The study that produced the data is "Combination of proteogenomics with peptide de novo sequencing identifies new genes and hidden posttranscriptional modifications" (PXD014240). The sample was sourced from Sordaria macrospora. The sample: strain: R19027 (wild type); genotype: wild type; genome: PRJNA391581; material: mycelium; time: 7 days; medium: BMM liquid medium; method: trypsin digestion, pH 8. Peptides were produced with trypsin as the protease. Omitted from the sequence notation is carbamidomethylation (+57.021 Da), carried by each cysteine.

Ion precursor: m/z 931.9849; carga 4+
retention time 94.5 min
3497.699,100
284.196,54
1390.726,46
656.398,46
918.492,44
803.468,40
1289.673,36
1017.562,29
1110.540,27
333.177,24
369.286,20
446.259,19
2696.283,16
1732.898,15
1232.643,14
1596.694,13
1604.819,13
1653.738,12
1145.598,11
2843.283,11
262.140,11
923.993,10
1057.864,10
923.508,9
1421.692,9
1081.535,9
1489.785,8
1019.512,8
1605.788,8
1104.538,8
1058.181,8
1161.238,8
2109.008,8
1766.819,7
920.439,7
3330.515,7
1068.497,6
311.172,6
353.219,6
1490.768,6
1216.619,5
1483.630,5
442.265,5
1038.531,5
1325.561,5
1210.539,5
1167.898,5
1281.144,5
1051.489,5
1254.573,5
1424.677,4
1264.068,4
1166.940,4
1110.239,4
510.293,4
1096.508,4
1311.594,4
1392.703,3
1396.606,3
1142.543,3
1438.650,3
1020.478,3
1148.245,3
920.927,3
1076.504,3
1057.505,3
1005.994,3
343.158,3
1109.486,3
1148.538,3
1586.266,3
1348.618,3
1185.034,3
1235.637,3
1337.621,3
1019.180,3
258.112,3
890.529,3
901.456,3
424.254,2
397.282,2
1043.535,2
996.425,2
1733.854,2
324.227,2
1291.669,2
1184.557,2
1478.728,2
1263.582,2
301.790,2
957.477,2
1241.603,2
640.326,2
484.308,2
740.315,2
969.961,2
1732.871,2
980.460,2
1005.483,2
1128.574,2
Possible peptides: {"LIGLSANTLGSHEGWIN[Deamidated]DIKDVTGSQVDFPIIADK": 0.90}
Precursor error: +2.9 ppm; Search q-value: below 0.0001; Protein: Thioredoxin domain-containing protein (SMACR_07435, A0A8S8ZLW2); Residues: 73-107; Taxon: Sordaria macrospora
Fragment matches:
* 262.140 = y_2
* 333.177 = y_3
* 446.259 = y_4
* 656.398 = y_6
* 803.468 = y_7
* 918.492 = y_8
* 1017.562 = y_9
* 1145.598 = y_10
* 1232.643 = y_11
* 1289.673 = y_12
* 1390.726 = y_13
* 1489.785 = y_14
* 1604.819 = y_15
* 1732.898 = y_16
* 923.508 = y_17++
* 1038.531 = y_19++
* 1216.619 = y_22++
* 1281.144 = y_23++
* 1421.692 = y_26++
* 1019.512 = y_28+++
* 284.196 = b_3
* 397.282 = b_4
* 484.308 = b_5
* 901.456 = y_8-NH3
* 1128.574 = y_10-NH3
* 369.286 = a_4
* 324.227 = int. PII
* 343.158 = int. QVD
* 510.293 = int. PIIAD